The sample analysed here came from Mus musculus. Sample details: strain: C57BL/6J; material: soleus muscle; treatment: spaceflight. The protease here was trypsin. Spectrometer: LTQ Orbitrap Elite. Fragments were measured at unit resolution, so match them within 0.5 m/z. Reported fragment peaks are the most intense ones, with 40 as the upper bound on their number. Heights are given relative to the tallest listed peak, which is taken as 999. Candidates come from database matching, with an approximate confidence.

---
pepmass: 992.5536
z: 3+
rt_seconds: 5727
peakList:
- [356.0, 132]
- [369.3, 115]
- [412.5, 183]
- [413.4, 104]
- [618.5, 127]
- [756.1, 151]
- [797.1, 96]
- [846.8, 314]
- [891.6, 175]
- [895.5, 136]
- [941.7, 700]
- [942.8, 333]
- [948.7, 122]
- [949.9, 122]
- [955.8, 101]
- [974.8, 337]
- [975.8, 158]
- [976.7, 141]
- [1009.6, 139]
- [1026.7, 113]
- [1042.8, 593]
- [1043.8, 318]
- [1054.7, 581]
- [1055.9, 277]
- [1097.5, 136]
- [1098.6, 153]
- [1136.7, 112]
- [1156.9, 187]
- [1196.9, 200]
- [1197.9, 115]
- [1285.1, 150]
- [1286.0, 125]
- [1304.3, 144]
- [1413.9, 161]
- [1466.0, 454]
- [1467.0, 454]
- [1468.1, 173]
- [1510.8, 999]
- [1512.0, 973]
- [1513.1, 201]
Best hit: [Carbamidomethyl]-VLVAQHDAYKGLLPEELTPLILETQK, 40%
Neutral mass: 2974.639 Da
Explained peaks: 1510.8: y13; 1512.0: y13 iso1; 941.7: y8; 1042.8: y9; 1054.7: b9; 1466.0: b13; 1467.0: b13 iso1; 942.8: y8 iso1; 1043.8: y9 iso1; 846.8: b15++; 1055.9: b9 iso1; 412.5: a4; 891.6: b8; 1413.9: y12; 756.1: y13++; 1304.3: y23++; 618.5: y5; 369.3: b3; 1026.7: a9